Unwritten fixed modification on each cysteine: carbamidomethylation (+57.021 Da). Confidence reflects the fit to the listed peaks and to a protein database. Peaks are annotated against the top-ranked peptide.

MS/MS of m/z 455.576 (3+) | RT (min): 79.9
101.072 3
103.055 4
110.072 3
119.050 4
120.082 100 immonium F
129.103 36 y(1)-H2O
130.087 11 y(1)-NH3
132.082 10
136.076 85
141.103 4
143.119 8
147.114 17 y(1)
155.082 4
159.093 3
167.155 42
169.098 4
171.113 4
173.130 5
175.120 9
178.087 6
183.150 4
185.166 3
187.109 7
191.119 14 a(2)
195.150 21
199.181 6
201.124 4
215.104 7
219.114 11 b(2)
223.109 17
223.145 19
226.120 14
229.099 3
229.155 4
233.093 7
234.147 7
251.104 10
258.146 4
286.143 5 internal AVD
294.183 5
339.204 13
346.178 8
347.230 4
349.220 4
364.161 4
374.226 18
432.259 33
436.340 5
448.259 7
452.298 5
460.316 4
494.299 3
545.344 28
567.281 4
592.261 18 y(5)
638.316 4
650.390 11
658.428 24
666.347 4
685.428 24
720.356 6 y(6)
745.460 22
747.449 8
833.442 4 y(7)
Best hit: FAVDVLKPMGCK (almost certain)
Modified residues: only the fixed ones
Formula: C61H101N15O16S2
Intensity explained: 28%
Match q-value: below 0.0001
Protein's organism: Candida albicans
Observed mass: 1363.706 Da
Residues the ladder does not order: F1-A2, V3-V5, P8-C11
Probable co-eluting peptide: YSLLGSIR (2+), giving y(1) 175.120, b(2) 251.104, y(4) 432.259, y(5) 545.344, y(6) 658.428, y(7) 745.460

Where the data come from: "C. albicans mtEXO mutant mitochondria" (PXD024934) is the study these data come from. Sample from Candida albicans. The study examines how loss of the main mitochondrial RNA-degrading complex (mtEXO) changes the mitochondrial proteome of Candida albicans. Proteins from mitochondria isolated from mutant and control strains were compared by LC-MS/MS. Protein cleavage by trypsin. Acquisition: HCD on LTQ Orbitrap Elite.